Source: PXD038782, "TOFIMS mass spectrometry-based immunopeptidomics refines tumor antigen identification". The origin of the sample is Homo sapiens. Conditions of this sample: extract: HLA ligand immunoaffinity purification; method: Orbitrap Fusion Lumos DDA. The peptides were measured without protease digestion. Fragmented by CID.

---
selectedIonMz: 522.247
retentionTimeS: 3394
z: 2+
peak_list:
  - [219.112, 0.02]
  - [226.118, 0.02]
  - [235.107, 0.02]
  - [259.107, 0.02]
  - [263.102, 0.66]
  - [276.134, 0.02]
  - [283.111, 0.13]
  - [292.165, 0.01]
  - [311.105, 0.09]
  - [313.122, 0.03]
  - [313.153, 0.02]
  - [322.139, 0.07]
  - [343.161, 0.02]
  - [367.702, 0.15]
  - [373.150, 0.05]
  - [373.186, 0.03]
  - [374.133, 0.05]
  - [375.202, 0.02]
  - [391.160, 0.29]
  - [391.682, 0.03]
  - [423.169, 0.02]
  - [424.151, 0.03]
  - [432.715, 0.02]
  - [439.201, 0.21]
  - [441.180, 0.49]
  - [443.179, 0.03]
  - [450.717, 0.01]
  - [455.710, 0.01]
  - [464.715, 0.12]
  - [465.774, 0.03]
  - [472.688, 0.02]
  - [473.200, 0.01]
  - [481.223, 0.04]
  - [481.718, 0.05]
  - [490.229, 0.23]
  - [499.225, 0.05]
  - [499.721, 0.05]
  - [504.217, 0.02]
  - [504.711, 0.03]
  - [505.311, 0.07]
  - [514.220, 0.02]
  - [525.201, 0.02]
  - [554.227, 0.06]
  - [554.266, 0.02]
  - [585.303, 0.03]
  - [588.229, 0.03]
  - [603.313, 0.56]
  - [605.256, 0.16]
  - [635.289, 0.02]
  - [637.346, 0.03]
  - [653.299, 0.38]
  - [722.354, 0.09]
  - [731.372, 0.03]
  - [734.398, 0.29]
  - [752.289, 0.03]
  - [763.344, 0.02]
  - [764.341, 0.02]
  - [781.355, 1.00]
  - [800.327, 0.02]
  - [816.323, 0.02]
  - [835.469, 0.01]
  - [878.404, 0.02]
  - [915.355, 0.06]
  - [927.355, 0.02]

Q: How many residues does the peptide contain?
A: Residue count: 9.

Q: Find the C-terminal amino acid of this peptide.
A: Phenylalanine (F)

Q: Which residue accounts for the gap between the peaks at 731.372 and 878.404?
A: That is a gap of 147.032, so it matches methionine (M) with oxidation (residue mass 147.035).

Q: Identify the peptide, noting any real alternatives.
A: AYSPAIQM[+15.9949]F
Assignment confidence: 0.99

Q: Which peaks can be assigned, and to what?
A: 313.122 = y2; 441.180 = y3; 554.266 = y4; 722.354 = y6; 235.107 = b2; 322.139 = b3; 490.229 = b5; 603.313 = b6; 731.372 = b7; 878.404 = b8; 423.169 = y3-H2O; 424.151 = y3-NH3; 585.303 = b6-H2O

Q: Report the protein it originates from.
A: UDP-glucose:glycoprotein glucosyltransferase 2 (UGGT2, Q9NYU1), residues 114 to 122.

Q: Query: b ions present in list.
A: b2, b3, b5, b6, b7 and b8.